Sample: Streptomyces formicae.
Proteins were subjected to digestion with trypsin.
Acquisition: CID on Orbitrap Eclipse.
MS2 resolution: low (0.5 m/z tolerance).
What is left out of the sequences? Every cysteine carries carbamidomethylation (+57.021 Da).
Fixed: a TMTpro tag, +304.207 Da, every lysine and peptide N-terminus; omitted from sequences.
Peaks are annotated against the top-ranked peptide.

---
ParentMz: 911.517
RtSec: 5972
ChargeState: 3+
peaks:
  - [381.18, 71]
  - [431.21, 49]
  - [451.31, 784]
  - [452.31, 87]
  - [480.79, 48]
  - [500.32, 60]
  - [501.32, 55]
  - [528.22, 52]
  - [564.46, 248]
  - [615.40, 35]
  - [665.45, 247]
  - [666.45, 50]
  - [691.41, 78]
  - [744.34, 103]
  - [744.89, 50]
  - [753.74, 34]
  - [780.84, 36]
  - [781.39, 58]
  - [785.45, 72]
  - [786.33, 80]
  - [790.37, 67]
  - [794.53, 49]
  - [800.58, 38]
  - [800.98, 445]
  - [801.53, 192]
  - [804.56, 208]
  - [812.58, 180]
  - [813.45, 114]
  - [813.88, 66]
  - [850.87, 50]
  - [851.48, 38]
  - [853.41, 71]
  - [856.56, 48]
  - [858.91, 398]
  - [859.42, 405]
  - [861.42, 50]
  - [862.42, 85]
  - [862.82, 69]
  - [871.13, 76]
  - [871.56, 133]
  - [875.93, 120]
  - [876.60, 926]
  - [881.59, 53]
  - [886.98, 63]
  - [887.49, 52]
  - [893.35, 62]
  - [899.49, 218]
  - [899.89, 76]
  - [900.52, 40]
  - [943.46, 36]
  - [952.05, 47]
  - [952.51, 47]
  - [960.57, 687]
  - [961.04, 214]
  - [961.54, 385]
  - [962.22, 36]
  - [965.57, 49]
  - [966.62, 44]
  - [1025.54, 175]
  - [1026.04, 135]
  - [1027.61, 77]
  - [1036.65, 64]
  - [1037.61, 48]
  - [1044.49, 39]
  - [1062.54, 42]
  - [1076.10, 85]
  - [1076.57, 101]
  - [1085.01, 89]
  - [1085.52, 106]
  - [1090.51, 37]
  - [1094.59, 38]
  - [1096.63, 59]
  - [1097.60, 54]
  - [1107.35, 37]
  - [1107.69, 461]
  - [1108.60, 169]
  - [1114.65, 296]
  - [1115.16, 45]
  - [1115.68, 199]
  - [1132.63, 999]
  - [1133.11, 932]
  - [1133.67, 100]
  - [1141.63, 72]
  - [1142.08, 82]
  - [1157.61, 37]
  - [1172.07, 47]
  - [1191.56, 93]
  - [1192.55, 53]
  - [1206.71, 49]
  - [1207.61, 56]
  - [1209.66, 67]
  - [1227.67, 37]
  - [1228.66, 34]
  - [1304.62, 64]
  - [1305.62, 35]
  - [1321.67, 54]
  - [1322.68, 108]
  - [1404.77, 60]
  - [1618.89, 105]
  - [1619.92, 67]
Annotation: 451.31 is y1, 564.46 is y2, 665.45 is y3, 812.58 is y4, 899.49 is y5, 1027.61 is y6, 1114.65 is y7, 1227.67 is y8, 886.98 is y13^2, 691.41 is b4, 804.56 is b5, 960.57 is b7, 1107.69 is b8, 1404.77 is b11, 1618.89 is b13, 961.04 is b16^2, 1085.52 is b18^2, 1141.63 is b19^2, 794.53 is y4-18, 881.59 is y5-18, 1096.63 is y7-18, 744.34 is b12-18^2, 800.98 is b13-18^2, 952.05 is b16-18^2, 1025.54 is b17-18^2, 1076.10 is b18-18^2, 1132.63 is b19-18^2, 452.31 is y1 iso1, 666.45 is y3 iso1, 1108.60 is b8 iso1, 1228.66 is y8 iso1, 1619.92 is b13 iso1
Call: SGEIIGVFPEATISQSFTLK (almost certain, 99%)
Formula: C113[13C]14H204N24[15N]4O37
Bonds covered: 13 of 19
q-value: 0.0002
Protein's organism: Streptomyces formicae
Measured neutral mass: 2731.529 Da